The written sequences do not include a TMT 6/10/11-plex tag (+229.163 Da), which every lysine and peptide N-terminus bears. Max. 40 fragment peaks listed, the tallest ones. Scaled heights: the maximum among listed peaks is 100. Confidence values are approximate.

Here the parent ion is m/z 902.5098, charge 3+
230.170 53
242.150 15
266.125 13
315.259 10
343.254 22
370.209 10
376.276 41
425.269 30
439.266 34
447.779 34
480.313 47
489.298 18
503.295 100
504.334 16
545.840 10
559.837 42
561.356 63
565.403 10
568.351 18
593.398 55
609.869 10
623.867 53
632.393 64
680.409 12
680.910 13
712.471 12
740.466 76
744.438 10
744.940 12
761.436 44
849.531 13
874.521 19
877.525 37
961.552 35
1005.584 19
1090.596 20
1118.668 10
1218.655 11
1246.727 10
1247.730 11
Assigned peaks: 230.170 intact tag | 242.150 int(QL) | 266.125 int(HQ) | 315.259 a1 | 343.254 b1 | 370.209 int(QLQ) | 376.276 y1 | 439.266 b5^2 | 480.313 b2 | 503.295 b6^2 | 504.334 y2 | 559.837 b7^2 | 561.356 y3 | 565.403 a3 | 593.398 b3 | 623.867 b8^2 | 632.393 y4 | 680.409 b9^2 | 680.910 b9^2 iso1 | 712.471 a4 | 740.466 b4 | 744.438 b10^2 | 744.940 b10^2 iso1 | 761.436 y5 | 849.531 a5 | 874.521 y6 | 877.525 b5 | 961.552 y7 | 1005.584 b6 | 1090.596 y8 | 1118.668 b7 | 1218.655 y9 | 1246.727 b8 | 1247.730 b8 iso1
ID: LHLFHQLQIQQESLEAGQK 0.99
Molecular formula: C116[13C]8H199N31[15N]2O34; Intensity explained: 89%; Backbone bonds with an ion: 18 of 18; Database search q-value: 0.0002; Species: Drosophila melanogaster; Measured neutral mass: 2704.508 Da; Stretches of unproven order: none

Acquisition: The biological source of the sample is Drosophila melanogaster. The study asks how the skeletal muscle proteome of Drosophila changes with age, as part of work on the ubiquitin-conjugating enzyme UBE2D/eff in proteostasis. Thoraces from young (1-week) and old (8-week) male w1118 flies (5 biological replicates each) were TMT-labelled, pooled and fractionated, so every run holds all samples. Recorded for this sample: run type: fraction series; strain: w1118; material: thorax (skeletal muscle), male; mixed conditions: age 1 week and 8 weeks; fraction: 13. Protein digestion was performed with trypsin. The peptide ions were fragmented by HCD; the mass spectrometer was Orbitrap Fusion.